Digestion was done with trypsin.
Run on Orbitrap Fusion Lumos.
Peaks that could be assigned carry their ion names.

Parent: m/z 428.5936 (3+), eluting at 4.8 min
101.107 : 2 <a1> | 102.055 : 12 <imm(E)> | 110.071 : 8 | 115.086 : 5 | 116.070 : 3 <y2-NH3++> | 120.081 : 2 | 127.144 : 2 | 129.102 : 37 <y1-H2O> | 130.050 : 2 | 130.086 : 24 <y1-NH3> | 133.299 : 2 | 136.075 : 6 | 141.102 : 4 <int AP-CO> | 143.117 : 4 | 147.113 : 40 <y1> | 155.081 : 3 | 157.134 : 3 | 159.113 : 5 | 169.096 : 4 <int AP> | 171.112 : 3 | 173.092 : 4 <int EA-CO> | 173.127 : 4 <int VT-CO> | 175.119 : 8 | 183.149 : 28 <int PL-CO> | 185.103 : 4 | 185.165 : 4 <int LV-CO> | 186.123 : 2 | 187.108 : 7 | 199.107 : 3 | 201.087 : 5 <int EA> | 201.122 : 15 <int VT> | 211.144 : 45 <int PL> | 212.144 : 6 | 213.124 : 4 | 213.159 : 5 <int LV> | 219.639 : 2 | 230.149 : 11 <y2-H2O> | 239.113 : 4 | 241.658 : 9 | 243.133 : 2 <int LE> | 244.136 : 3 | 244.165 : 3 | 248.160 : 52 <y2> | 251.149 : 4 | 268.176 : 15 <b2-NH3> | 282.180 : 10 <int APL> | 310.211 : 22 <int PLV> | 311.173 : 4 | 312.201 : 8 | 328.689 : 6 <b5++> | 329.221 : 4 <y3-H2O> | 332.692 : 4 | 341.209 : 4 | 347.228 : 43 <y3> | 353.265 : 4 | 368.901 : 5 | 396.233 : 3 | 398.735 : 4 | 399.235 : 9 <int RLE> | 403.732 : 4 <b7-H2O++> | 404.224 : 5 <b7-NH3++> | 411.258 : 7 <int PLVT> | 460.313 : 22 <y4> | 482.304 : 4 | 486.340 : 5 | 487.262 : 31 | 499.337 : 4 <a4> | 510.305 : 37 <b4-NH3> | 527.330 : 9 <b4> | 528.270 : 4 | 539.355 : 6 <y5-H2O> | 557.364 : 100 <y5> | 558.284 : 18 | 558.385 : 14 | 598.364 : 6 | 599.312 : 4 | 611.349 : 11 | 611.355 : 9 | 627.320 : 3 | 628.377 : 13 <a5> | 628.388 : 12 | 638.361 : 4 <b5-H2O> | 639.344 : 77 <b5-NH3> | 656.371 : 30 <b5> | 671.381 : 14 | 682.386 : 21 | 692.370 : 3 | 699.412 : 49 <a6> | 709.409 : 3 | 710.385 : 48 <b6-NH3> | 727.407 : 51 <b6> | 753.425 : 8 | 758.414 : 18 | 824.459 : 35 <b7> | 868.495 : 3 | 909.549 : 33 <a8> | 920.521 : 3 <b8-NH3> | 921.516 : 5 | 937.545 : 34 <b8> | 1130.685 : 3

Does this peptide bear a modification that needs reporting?
None to report.

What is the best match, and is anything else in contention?
KRLEEAPLVTK
Probability correct: 99%

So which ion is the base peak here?
The ion observed at m/z 557.364 is y5. It represents the last 5 residues (PLVTK), charge 1+.

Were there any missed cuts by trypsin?
Number missed: 2, directly after K1 and R2.

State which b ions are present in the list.
b4, b5, b6, b7 and b8.